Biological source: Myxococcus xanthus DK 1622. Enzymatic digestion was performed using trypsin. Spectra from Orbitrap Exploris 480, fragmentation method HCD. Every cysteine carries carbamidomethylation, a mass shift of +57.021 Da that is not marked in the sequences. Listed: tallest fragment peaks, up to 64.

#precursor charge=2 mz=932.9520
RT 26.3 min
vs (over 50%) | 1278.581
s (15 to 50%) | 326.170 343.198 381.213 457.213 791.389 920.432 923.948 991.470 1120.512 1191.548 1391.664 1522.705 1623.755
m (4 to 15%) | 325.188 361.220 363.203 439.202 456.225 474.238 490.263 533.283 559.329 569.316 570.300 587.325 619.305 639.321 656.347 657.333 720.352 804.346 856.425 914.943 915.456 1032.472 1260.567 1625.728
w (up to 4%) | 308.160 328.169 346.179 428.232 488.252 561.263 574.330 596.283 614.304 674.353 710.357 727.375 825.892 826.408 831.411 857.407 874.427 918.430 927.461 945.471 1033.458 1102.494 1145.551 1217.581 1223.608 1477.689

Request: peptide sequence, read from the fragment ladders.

The precursor ion (m/z 932.9520, charge 2+) has a neutral mass of 1863.889 Da.

y ladder from the C-terminus, baseline water + proton = 19.018:
y 361.220: +342.202 = a gap (residues unknown)
y 490.263: +129.043 = E
y 619.305: +129.042 = E
y 720.352: +101.047 = T
y 791.389: +71.037 = A
y 920.432: +129.043 = E
y 991.470: +71.038 = A
y 1120.512: +129.042 = E
y 1191.548: +71.036 = A
y 1278.581: +87.033 = S
y 1391.664: +113.083 = L/I
y 1522.705: +131.041 = M
y 1623.755: +101.050 = T
MH+ - last y ion: 241.14 = a gap, perhaps L/I + Q

b series | from N-terminus | start H+ (1.007):
b 343.198: +342.191 = a gap, perhaps R + W
b 474.238: +131.040 = M
b 587.325: +113.087 = L/I
b 674.353: +87.028 = S
b 874.427: +200.074 = a gap, perhaps A + E
b 945.471: +71.044 = A
b 1145.551: +200.080 = a gap, perhaps A + E

Result: {241.14}TMLSAEAEATEE{342.202}, incomplete where a mass is shown. L is written for L/I.

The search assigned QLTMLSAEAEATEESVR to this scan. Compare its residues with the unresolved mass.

241.14 = QL (calculated 241.143)
342.202 = SVR (calculated 342.202)
Calculated mass 1863.888 Da; observed 1863.889 Da.

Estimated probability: 99%
Identified fragments: 1278.581 (y12+), 1191.548 (y11+), 923.948 (precursor-H2O++), 991.470 (y9+), 1120.512 (y10+), 1391.664 (y13+), 1623.755 (y15+), 920.432 (y8+), 791.389 (y7+), 1522.705 (y14+), 457.213 (b4-NH3+), 343.198 (b3+), 326.170 (b3-NH3+), 720.352 (y6+), 325.188 (b3-H2O+), 570.300 (b5-NH3+), 474.238 (b4+), 456.225 (b4-H2O+), 490.263 (y4+), 569.316 (b5-H2O+), 587.325 (b5+), 361.220 (y3+), 619.305 (y5+), 656.347 (b6-H2O+), 1260.567 (y12-H2O+), 657.333 (b6-NH3+), 856.425 (b8-H2O+), 559.329 (a5+), 857.407 (b8-NH3+), 328.169 (int. LTM-H2O), 727.375 (b7-H2O+), 1102.494 (y10-H2O+), 346.179 (int. LTM), 1145.551 (b11+), 874.427 (b8+), 945.471 (b9+), 674.353 (b6+), 596.283 (y11++), 927.461 (b9-H2O+)